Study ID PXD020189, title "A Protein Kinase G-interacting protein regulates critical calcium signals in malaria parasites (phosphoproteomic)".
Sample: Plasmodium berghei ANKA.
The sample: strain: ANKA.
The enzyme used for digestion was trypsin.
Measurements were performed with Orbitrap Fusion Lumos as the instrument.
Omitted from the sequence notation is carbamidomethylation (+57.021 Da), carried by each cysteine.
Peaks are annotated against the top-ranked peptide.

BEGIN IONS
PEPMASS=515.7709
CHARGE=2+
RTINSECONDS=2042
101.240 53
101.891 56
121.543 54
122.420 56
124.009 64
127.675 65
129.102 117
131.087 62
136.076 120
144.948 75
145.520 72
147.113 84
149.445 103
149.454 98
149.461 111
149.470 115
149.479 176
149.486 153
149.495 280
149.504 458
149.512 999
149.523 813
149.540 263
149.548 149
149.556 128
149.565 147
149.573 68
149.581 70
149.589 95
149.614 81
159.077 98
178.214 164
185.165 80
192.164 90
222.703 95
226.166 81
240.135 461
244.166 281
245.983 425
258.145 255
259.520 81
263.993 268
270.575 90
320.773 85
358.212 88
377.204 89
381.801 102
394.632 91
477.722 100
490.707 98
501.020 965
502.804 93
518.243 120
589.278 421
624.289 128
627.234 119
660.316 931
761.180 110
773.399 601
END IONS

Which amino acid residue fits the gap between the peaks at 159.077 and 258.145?
The match is valine (V): gap 99.068, residue mass 99.068.

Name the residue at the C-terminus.
Lysine (K)

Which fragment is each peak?
129.102 (y1-H2O); 147.113 (y1); 159.077 (b2); 240.135 (b3-H2O); 244.166 (y2); 258.145 (b3); 358.212 (y3); 518.243 (y4); 589.278 (y5); 660.316 (y6); 773.399 (y7)

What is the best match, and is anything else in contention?
1. ASVLAACNPK - 0.99

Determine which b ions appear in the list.
b2 and b3.

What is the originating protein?
DNA replication licensing factor MCM6 (PBANKA_1131600, A0A509AKY6), residues 592 to 601.